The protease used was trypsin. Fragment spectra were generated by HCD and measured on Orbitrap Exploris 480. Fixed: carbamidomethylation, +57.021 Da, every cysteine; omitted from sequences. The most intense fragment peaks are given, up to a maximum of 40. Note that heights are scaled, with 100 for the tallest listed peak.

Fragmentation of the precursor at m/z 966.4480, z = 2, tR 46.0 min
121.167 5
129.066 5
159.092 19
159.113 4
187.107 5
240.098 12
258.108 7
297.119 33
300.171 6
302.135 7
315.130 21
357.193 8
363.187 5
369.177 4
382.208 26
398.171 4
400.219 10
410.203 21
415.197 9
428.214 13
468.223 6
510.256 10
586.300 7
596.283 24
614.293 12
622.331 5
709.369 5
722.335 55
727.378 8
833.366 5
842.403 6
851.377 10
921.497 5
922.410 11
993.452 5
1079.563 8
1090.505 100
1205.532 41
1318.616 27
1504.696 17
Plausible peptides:
1. EQGLWLDPAAEPDFSEK	90%
Mods: none
Calculated mass: 1930.8949 Da
Intensity explained: 87%
Backbone bonds with an ion: 12 of 16
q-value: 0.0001
Measured neutral mass: 1930.881 Da
Explained peaks: 363.187 (y3); 510.256 (y4); 722.335 (y6); 851.377 (y7); 922.410 (y8); 993.452 (y9); 1090.505 (y10); 1205.532 (y11); 1318.616 (y12); 1504.696 (y13); 258.108 (b2); 315.130 (b3); 428.214 (b4); 614.293 (b5); 727.378 (b6); 842.403 (b7); 833.366 (y7-H2O); 240.098 (b2-H2O); 297.119 (b3-H2O); 410.203 (b4-H2O); 596.283 (b5-H2O); 709.369 (b6-H2O); 400.219 (a4); 586.300 (a5); 300.171 (int. LW); 357.193 (int. GLW); 369.177 (int. PAAE); 415.197 (int. WLD); 159.092 (Imm-W)